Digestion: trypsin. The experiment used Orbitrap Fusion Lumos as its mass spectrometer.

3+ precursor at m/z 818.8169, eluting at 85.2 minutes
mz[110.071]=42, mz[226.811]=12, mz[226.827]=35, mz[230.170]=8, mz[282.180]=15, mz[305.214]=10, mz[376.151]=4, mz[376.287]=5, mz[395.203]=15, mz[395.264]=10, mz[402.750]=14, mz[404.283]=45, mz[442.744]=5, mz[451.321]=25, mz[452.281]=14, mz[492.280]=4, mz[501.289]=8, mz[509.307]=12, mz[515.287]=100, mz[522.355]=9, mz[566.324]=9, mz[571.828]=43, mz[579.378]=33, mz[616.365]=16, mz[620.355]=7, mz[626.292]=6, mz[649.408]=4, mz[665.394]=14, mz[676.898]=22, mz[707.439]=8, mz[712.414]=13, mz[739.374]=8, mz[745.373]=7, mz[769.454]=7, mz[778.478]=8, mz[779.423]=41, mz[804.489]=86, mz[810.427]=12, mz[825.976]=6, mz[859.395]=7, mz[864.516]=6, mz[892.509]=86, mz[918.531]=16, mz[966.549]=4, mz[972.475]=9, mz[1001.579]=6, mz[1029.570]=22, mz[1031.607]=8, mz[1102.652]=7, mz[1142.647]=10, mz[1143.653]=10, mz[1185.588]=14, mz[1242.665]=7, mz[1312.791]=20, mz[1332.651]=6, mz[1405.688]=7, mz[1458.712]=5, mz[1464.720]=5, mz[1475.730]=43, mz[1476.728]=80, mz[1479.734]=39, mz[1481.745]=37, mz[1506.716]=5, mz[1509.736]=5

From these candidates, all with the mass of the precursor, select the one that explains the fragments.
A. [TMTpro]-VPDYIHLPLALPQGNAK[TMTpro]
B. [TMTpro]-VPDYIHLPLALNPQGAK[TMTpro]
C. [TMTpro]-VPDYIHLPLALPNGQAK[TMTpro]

B.

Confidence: 0.99
Peak labels: immonium H (110.071) | internal-PLA (282.180) | whole tag (305.214) | internal-PDY (376.151) | a1 (376.287) | internal-LPLA (395.264) | y5²⁺ (402.750) | b1 (404.283) | y1 (451.321) | internal-PLALN (509.307) | b6²⁺ (515.287) | y2 (522.355) | b7²⁺ (571.828) | y3 (579.378) | b3 (616.365) | b8²⁺ (620.355) | internal-PDYIH (626.292) | b9²⁺ (676.898) | y4 (707.439) | b10²⁺ (712.414) | internal-PDYIHL (739.374) | b4 (779.423) | y5 (804.489) | b12²⁺ (825.976) | a5 (864.516) | b5 (892.509) | y6 (918.531) | a6 (1001.579) | b6 (1029.570) | y7 (1031.607) | y8 (1102.652) | b7 (1142.647) | b7 isotope (1143.653) | y10 (1312.791)